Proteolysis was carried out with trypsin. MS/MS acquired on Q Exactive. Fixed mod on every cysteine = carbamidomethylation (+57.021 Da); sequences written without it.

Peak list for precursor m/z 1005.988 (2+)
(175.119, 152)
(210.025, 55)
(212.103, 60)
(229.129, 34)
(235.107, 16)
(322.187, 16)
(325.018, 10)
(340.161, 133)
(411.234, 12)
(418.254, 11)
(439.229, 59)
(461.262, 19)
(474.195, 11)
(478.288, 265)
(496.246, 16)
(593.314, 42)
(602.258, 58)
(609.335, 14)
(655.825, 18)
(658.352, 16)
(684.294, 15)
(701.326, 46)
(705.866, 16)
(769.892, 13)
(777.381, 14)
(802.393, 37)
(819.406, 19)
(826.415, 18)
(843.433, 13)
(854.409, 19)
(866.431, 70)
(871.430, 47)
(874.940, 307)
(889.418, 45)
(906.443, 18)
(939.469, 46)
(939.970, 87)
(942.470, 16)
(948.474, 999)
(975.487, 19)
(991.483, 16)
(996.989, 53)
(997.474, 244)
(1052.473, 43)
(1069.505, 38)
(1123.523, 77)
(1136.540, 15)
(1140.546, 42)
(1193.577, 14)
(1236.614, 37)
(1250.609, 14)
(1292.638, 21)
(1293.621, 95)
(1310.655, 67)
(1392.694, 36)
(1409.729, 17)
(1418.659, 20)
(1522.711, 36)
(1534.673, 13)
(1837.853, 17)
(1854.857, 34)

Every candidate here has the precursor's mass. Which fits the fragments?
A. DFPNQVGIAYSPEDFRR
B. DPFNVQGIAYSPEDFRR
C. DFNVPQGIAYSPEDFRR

Select A (DFPNQVGIAYSPEDFRR).

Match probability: 99%
Explained peaks: 175.119 [y(1)+], 478.288 [y(3)+], 593.314 [y(4)+], 819.406 [y(6)+], 906.443 [y(7)+], 1069.505 [y(8)+], 1140.546 [y(9)+], 1310.655 [y(11)+], 655.825 [y(11)++], 1409.729 [y(12)+], 826.415 [y(14)++], 874.940 [y(15)++], 948.474 [y(16)++], 474.195 [b(4)+], 602.258 [b(5)+], 701.326 [b(6)+], 871.430 [b(8)+], 942.470 [b(9)+], 1418.659 [b(13)+], 461.262 [y(3)-NH3+], 802.393 [y(6)-NH3+], 889.418 [y(7)-NH3+], 1052.473 [y(8)-NH3+], 1123.523 [y(9)-NH3+], 1236.614 [y(10)-NH3+], 1292.638 [y(11)-H2O+], 1293.621 [y(11)-NH3+], 1392.694 [y(12)-NH3+], 866.431 [y(15)-NH3++], 939.469 [y(16)-H2O++], 939.970 [y(16)-NH3++], 684.294 [b(6)-NH3+], 854.409 [b(8)-NH3+], 235.107 [a(2)+], 843.433 [a(8)+], 996.989 [precursor-H2O++], 997.474 [precursor-NH3++], 212.103 [int(PN)], 340.161 [int(PNQ)], 439.229 [int(PNQV)], 609.335 [int(PNQVGI)]